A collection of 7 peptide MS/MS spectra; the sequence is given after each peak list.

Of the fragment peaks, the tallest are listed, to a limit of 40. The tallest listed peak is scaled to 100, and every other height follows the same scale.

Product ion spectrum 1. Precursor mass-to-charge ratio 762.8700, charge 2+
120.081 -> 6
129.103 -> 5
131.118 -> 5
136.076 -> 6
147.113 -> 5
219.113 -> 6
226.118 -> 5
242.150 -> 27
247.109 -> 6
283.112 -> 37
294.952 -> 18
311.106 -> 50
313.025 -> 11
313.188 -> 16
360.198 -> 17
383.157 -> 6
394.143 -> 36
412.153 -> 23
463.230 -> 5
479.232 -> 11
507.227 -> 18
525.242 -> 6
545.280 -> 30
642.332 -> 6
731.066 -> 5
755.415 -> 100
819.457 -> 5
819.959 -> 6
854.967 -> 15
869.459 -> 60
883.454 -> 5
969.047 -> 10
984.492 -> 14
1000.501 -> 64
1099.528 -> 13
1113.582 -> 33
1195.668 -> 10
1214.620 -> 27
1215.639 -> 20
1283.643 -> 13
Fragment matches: y4 360.198, y6 +GQ 545.280, y8 +PI 755.415, y9 +N 869.459, y10 +M 1000.501, y11 +I 1113.582, y12 +T 1214.620, b2 +M[Oxidation]Y 311.106, b3 +T 412.153, b4 +I 525.242, b2-CH4SO 247.109, b3-H2O 394.143, b4-H2O 507.227, a2 283.112, immonium Y 136.076
Best hit: M[Oxidation]YTIMNPIGQGAGR, almost certain

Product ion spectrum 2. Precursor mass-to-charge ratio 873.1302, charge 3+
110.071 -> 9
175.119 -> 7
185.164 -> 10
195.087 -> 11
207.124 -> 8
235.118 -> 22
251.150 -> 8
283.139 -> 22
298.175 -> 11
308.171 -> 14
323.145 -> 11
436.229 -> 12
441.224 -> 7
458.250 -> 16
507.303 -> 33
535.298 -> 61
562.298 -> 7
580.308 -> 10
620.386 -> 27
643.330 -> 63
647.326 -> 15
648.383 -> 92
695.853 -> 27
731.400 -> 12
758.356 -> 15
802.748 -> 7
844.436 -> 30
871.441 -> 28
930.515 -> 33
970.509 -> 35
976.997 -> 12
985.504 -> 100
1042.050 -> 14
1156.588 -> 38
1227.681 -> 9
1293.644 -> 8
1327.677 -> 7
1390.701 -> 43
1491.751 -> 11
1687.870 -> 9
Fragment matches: y1 +R 175.119, y3 +PW 458.250, y5 +GQ 643.330, y6 +D 758.356, y7 +L 871.441, y8 +V 970.509, y9 +W 1156.588, y10 +H 1293.644, y10++ 647.326, y11 +P 1390.701, y11++ 695.853, y12 +T 1491.751, y14 +PV 1687.870, y14++ 844.436, y17++ +PGQ 985.504, y18++ +I 1042.050, b5 535.298, b6 +I 648.383, b9 +PGQ 930.515, b12 +PVT 1227.681, b14++ +PH 731.400, y3-NH3 441.224, y17-NH3++ 976.997, a2 185.164, a5 507.303, a6 620.386, internal-GH 195.087, internal-PH-CO 207.124, internal-PH 235.118, internal-HI 251.150, internal-PGQ 283.139, internal-PVT 298.175, internal-GHI 308.171, internal-QGH 323.145, internal-LQGH 436.229, internal-PGQPVT 580.308, immonium H 110.071
Best hit: VLQGHIPGQPVTPHWVLDGQPWR, almost certain

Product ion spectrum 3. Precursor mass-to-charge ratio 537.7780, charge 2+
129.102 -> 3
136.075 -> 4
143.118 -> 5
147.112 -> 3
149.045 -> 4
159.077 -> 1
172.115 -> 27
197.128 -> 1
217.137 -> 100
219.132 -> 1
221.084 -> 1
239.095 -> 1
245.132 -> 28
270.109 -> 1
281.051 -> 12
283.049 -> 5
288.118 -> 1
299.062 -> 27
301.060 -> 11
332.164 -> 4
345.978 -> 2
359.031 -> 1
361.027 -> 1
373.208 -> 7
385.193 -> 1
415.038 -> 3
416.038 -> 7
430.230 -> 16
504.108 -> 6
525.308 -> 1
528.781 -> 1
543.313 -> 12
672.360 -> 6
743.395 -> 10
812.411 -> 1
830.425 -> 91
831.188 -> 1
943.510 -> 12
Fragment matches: y1 +K 147.112, y3 +PE 373.208, y4 +G 430.230, y5 +L 543.313, y6 +E 672.360, y7 +A 743.395, y8 +S 830.425, y9 +L 943.510, b2 +ML 245.132, b3 +S 332.164, y1-H2O 129.102, y5-H2O 525.308, y8-H2O 812.411, b4-H2O 385.193, a2 217.137, internal-SA 159.077, internal-SAE-H2O 270.109, internal-SAE 288.118
Best hit: MLSAELGPEK, almost certain

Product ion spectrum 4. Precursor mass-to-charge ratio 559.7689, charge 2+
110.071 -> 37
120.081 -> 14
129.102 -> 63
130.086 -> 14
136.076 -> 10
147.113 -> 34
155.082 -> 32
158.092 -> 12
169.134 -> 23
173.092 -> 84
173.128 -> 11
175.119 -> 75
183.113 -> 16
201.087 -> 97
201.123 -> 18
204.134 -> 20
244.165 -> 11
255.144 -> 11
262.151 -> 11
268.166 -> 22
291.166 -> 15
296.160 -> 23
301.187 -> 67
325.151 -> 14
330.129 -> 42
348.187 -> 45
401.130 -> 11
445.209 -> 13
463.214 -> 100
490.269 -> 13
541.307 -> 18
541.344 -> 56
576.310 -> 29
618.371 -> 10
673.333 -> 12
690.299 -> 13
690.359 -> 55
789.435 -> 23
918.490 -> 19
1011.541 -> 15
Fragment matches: y1 +K 147.113, y2 +G 204.134, y3 +S 291.166, y4 +G 348.187, y5 +N[Deamidated] 463.214, b2 +AE 201.087, b3 +E 330.129, y1-H2O 129.102, y1-NH3 130.086, a2 173.092
Best hit: AEEVNLN[Deamidated]GSGK, almost certain

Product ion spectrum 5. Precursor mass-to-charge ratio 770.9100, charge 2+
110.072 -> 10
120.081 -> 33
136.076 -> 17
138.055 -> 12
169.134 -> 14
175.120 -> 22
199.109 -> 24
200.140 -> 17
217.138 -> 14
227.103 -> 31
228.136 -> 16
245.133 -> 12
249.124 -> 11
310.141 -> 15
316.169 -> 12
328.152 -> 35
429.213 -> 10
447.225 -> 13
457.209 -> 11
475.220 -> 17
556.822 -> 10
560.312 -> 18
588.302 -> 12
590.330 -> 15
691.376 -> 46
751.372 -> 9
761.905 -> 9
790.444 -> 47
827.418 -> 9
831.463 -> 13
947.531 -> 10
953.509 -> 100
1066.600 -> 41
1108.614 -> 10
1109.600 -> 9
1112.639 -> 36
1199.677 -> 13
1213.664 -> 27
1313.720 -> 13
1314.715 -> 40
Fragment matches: y1 +R 175.120, y6 590.330, y7 +T 691.376, y8 +V 790.444, y9 +Y 953.509, y10 +L 1066.600, y11 +F 1213.664, y12 +T 1314.715, b2 +PE 227.103, b3 +T 328.152, b4 +F 475.220, b5 +L 588.302, b6 +Y 751.372, b3-H2O 310.141, b4-H2O 457.209, a2 199.109, a4 447.225, a5 560.312, precursor-H2O++ 761.905, internal-TF 249.124, immonium F 120.081, immonium Y 136.076
Best hit: PETFLYVTSSAGIR, almost certain

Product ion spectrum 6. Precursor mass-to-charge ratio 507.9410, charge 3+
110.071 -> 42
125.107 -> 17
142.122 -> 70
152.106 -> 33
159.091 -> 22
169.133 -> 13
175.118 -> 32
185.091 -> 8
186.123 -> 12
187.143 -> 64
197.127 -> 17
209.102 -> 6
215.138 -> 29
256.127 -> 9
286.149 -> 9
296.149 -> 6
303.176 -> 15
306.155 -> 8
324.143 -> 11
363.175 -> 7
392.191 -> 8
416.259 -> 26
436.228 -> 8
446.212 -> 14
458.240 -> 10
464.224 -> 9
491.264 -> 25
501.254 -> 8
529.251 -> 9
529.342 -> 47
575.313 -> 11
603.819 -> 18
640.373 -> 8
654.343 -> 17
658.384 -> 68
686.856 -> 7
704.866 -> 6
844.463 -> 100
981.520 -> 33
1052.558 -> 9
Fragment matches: y1 +R 175.118, y2 +Q 303.176, y3 +L 416.259, y4 +L 529.342, y5 +E 658.384, y6 +W 844.463, y7 +H 981.520, y7++ 491.264, y8 +A 1052.558, y9++ +P 575.313, y10++ +G 603.819, y11++ +T 654.343, y12++ +T 704.866, b2 +LT 215.138, y2-NH3 286.149, y5-H2O 640.373, b2-H2O 197.127, a2 187.143, internal-AH 209.102, internal-TGP 256.127, internal-HW-CO 296.149, internal-PAH 306.155, internal-HW 324.143, internal-GPAH 363.175, immonium H 110.071, immonium W 159.091
Best hit: LTTGPAHWELLQR, almost certain

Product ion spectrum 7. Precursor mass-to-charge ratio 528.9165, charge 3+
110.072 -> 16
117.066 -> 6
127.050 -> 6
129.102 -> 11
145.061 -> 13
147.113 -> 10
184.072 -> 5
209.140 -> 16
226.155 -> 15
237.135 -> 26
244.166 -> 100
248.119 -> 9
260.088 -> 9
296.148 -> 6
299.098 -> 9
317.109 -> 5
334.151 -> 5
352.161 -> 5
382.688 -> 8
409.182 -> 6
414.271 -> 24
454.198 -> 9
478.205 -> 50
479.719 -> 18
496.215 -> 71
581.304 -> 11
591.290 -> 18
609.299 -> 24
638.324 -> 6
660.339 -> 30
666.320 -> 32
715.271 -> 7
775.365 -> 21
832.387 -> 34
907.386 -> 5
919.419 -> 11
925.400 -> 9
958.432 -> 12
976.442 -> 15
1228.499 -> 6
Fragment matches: y1 +K 147.113, y2 +P 244.166, y4 +GL 414.271, y6 +MD 660.339, y7 +D 775.365, y8 +G 832.387, y9 +S 919.419, y10 +G 976.442, b2 +HV 237.135, b3 +N[Deamidated] 352.161, b4 +G 409.182, b5 +S 496.215, b6 +L 609.299, b7 +G 666.320, b10 +SGD 925.400, b13 +MDG 1228.499, y1-H2O 129.102, y2-H2O 226.155, y10-H2O 958.432, y10-H2O++ 479.719, b3-H2O 334.151, b5-H2O 478.205, b6-H2O 591.290, b6-H2O++ 296.148, b10-H2O 907.386, b10-H2O++ 454.198, a2 209.140, a6 581.304, a7 638.324, internal-GS-CO 117.066, internal-GS-H2O 127.050, internal-GS 145.061, internal-N[Deamidated]GS 260.088, internal-GSGD 317.109, immonium H 110.072
Best hit: HVN[Deamidated]GSLGSGDMDGLPK, almost certain

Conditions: Organism of origin: Homo sapiens. Ion dissociation was performed by HCD.